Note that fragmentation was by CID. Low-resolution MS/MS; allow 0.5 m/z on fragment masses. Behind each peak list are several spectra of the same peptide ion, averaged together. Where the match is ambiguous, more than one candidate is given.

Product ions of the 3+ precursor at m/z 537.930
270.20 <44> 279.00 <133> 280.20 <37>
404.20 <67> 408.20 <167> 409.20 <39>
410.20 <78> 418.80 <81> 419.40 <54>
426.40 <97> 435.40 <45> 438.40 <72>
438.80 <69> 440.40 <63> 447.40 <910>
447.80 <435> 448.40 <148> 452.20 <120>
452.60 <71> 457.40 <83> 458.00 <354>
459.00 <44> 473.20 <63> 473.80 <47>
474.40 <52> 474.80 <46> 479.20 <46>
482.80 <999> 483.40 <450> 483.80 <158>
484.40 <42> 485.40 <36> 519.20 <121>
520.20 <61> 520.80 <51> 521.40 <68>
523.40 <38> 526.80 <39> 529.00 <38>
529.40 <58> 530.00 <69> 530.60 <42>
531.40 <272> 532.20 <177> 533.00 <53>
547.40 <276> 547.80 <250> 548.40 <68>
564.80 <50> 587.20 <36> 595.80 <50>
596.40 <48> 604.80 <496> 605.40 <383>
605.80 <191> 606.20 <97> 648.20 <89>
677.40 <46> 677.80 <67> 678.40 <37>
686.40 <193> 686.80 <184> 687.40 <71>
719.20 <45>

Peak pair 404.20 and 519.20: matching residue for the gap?
The observed gap, 115.00, agrees with the residue mass of aspartate (D), 115.03.

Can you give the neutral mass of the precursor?
Result 1610.768 Da; calc: (m/z − 1.00728) × 3.

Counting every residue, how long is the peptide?
It has 14 residues.

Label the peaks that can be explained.
y_9^2 (482.80), y_8^2 (447.40), y_11^2 (604.80), y_12^3 (458.00), y_10^2 (547.40), y_12^2 (686.40), b_4 (519.20), b_5 (648.20), y_7^2 (418.80), b_3 (404.20), y_3 (440.40), b_6 (719.20)

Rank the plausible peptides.
Q(-17.03)EYDEAGPSIVHRK
ID confidence: high, 99%

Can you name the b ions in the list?
b3, b4, b5 and b6.